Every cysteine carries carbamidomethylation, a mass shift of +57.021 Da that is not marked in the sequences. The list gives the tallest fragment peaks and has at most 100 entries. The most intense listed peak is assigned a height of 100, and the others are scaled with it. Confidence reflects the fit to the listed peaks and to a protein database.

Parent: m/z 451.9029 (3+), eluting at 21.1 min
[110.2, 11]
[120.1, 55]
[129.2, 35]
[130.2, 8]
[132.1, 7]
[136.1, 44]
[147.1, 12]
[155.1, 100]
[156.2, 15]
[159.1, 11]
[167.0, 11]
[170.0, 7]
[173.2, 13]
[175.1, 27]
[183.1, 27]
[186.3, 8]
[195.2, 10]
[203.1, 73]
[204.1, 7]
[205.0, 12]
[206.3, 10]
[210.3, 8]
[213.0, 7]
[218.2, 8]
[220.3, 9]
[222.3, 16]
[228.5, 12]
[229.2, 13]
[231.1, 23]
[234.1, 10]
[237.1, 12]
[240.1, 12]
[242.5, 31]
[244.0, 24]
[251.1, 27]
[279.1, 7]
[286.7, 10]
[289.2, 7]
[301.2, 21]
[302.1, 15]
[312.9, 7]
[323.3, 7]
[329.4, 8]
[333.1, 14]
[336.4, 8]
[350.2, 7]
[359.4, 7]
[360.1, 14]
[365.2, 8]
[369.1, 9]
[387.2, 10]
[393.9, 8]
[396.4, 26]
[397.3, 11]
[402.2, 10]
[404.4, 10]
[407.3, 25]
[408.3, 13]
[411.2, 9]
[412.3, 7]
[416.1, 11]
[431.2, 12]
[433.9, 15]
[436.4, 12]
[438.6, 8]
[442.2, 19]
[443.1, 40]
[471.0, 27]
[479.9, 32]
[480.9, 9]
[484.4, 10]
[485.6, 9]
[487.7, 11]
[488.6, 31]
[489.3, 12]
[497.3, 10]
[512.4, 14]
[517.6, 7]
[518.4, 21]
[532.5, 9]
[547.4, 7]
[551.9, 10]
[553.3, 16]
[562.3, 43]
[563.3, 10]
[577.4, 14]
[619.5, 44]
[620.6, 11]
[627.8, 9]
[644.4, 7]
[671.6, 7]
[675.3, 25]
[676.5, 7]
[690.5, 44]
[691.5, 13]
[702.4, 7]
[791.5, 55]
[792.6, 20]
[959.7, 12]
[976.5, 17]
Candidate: VMFGQTATNTKR
Probability: 99%
Modified residues: none; Precursor error: -0.1 ppm; Observed mass: 1352.687 Da
Marked peaks:
Imm-F 120.1
y1 175.1
a2 203.1
b2-H2O 213.0
b2 231.1
a3 350.2
b7-H2O²⁺ 359.4
y7²⁺ 396.4
y3 404.4
y9²⁺ 488.6
y4 518.4
y10²⁺ 562.3
y5 619.5
y5 iso1 620.6
y11²⁺ 627.8
y6 690.5
y6 iso1 691.5
y7 791.5
y7 iso1 792.6
y9 976.5

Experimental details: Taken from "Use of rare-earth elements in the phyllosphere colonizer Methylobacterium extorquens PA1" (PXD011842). Source species: Methylorubrum extorquens PA1. Recorded for this sample: strain: PA1; material: bacterial cells. For digestion, trypsin was used. Fragment spectra were generated by HCD and measured on Orbitrap Fusion. Fragment masses are of low resolution, good to about 0.5 m/z.